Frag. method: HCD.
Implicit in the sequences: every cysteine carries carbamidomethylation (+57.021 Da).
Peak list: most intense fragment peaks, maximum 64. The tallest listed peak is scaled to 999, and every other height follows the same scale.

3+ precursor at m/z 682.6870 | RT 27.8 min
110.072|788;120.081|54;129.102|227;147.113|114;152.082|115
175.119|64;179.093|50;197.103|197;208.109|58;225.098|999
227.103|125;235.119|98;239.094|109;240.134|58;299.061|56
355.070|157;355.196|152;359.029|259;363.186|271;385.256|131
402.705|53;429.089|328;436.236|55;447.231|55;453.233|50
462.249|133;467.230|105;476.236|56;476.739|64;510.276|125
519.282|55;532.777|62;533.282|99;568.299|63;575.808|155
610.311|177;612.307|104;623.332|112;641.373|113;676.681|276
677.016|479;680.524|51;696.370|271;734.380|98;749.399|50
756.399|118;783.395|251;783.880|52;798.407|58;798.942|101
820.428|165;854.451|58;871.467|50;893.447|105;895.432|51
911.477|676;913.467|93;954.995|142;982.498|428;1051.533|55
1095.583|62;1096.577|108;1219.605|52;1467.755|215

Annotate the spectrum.
147.113	y1 +K
363.186	y3 +SE
462.249	y4 +V
696.370	y6 +PH
783.395	y7 +S
982.498	y9 +AQ
1095.583	y10 +L
1467.755	y14
734.380	y14²⁺
911.477	y17²⁺ +PEK
954.995	y18²⁺ +S
225.098	b2 +HS
402.705	b8²⁺
476.236	b9²⁺ +F
532.777	b10²⁺ +L
568.299	b11²⁺ +A
129.102	y1-H2O
893.447	y8-H2O
447.231	y8-H2O²⁺
854.451	y16-NH3²⁺
467.230	b9-H2O²⁺
623.332	b12-H2O²⁺
783.880	b15-H2O²⁺
197.103	a2
676.681	precursor-H2O³⁺
677.016	precursor-NH3³⁺
227.103	internal-PE
235.119	internal-PH
355.196	internal-PEK
110.072	imm H
120.081	imm F
476.739	b9²⁺ M+1

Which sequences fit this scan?
#1 HSPEKPGAFLAQSPHVSEK (99%)

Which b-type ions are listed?
b2, b8, b9, b10 and b11.

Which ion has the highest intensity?
m/z 225.098 is assigned as b2, that is, the first 2 residues (HS), charge 1+.

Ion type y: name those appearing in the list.
y1, y3, y4, y6, y7, y9, y10, y14, y17 and y18.